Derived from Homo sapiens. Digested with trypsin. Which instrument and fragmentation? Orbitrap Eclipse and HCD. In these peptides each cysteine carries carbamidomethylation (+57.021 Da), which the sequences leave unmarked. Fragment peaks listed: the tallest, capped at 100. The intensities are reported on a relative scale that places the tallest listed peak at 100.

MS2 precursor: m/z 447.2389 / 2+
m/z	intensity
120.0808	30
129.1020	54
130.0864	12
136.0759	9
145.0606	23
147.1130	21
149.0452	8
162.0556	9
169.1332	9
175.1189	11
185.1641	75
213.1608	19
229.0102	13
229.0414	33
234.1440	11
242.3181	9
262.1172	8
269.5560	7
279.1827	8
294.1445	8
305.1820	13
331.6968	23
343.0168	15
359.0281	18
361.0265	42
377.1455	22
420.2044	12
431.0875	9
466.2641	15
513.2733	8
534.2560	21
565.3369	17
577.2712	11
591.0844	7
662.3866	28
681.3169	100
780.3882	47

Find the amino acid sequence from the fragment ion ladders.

For the precursor at m/z 447.2389 in charge state 2+, the neutral mass is 892.463 Da.

Reading from the C-terminal end, the y series starts at water plus a proton (19.018):
y1 147.1130: +128.0952 = K
y2 234.1440: +87.0310 = S
y3 305.1820: +71.0380 = A
y4 420.2044: +115.0224 = D
y5 534.2560: +114.0516 = N
y6 681.3169: +147.0609 = F
y7 780.3882: +99.0713 = V
Subtract the last y ion from the whole peptide (MH+): 113.08 = L/I

It matches IVFNDASK, which is 892.465 Da by calculation. These steps cannot tell L from I.

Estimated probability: 99%
Ions assigned: y6 681.3169, a2 185.1641, y1-H2O 129.1020, y7 780.3882, imm(F) 120.0808, internal FND 377.1455, y5 534.2560, y1 147.1130, b2 213.1608, y3 305.1820, y1-NH3 130.0864, y4 420.2044, y2 234.1440, internal FN 262.1172